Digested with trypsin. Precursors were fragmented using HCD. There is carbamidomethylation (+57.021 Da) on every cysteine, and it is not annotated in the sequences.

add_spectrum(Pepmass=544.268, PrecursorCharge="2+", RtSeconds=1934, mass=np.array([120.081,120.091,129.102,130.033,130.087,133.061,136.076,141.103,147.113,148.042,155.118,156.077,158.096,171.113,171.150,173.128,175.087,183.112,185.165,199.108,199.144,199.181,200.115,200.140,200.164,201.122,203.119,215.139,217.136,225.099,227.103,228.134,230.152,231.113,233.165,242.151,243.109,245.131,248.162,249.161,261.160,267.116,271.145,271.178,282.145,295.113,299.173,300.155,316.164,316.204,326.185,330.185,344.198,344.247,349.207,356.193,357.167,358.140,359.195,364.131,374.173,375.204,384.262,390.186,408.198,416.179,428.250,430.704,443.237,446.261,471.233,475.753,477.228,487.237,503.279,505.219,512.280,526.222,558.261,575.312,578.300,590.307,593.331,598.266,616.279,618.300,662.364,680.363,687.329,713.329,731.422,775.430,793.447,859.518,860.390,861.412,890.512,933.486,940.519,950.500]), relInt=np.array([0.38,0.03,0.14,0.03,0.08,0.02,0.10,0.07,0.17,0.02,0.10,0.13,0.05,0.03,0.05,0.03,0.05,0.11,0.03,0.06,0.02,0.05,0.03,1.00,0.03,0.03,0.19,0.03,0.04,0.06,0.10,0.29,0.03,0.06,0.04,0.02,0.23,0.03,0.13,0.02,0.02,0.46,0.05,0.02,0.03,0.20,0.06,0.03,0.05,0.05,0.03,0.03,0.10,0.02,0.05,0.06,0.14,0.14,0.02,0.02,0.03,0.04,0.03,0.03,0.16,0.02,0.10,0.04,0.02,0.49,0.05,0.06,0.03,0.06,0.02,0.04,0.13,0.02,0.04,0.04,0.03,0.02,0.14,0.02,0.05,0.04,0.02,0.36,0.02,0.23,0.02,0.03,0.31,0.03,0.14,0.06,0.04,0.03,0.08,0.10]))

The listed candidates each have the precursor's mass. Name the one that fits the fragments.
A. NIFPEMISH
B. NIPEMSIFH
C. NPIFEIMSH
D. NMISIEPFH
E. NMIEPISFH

A, i.e. NIFPEMISH. Looking at matched b and y ions, we get 11 for A, 5 for B, 4 for C, 2 for D and 2 for E.

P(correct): 0.99
Marked peaks:
120.081: immonium F
156.077: y1
200.140: a2
225.099: y2-H2O
228.134: b2
243.109: y2
356.193: y3
357.167: y6²⁺
374.173: internal FPE
375.204: b3
430.704: y7²⁺
487.237: y4
558.261: internal PEMIS
598.266: y5-H2O
616.279: y5
713.329: y6
860.390: y7